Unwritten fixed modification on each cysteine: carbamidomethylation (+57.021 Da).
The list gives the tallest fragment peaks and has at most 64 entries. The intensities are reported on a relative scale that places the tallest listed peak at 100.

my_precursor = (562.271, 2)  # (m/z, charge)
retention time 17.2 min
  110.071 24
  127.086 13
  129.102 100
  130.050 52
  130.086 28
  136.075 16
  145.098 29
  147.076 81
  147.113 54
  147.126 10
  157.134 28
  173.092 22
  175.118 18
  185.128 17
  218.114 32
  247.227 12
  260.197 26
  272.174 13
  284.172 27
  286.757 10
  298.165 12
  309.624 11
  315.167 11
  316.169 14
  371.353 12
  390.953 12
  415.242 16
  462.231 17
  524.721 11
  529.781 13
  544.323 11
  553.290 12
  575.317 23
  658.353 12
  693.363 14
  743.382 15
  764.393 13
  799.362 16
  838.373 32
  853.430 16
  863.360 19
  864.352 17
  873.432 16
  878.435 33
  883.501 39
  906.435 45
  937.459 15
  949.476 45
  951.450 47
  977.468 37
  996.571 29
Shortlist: {"ATIERDGYAQ": "99%"}
PTMs: none
Intensity explained: 38%
Bonds covered: 4 of 9
Specificity: one end was not made by the enzyme
Stretches of unproven order: A1-T2, E4-Y8
Labelled peaks:
  110.071 24 "?"
  127.086 13 "?"
  129.102 100 "?"
  130.050 52 "y1-NH3"
  130.086 28 "?"
  136.075 16 "imm. Y"
  145.098 29 "a2"
  147.076 81 "y1"
  147.113 54 "?"
  147.126 10 "?"
  157.134 28 "?"
  173.092 22 "b2"
  175.118 18 "?"
  185.128 17 "?"
  218.114 32 "y2"
  247.227 12 "?"
  260.197 26 "?"
  272.174 13 "?"
  284.172 27 "?"
  286.757 10 "?"
  298.165 12 "?"
  309.624 11 "?"
  315.167 11 "?"
  316.169 14 "?"
  371.353 12 "?"
  390.953 12 "?"
  415.242 16 "?"
  462.231 17 "?"
  524.721 11 "?"
  529.781 13 "?"
  544.323 11 "?"
  553.290 12 "?"
  575.317 23 "?"
  658.353 12 "?"
  693.363 14 "?"
  743.382 15 "?"
  764.393 13 "?"
  799.362 16 "?"
  838.373 32 "y7"
  853.430 16 "?"
  863.360 19 "?"
  864.352 17 "?"
  873.432 16 "?"
  878.435 33 "a8"
  883.501 39 "?"
  906.435 45 "b8"
  937.459 15 "?"
  949.476 45 "a9"
  951.450 47 "y8"
  977.468 37 "b9"
  996.571 29 "?"

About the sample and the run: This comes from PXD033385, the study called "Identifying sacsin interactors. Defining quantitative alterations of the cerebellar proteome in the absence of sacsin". The study's record names Homo sapiens and Mus musculus. Conditions of this sample: strain: C57BL/6; material: cerebellum; genotype: Sacs knockout; extract: whole tissue lysate (8 M urea); method: Orbitrap Exploris 480. Proteolytic enzyme: trypsin. Note that fragmentation was by HCD.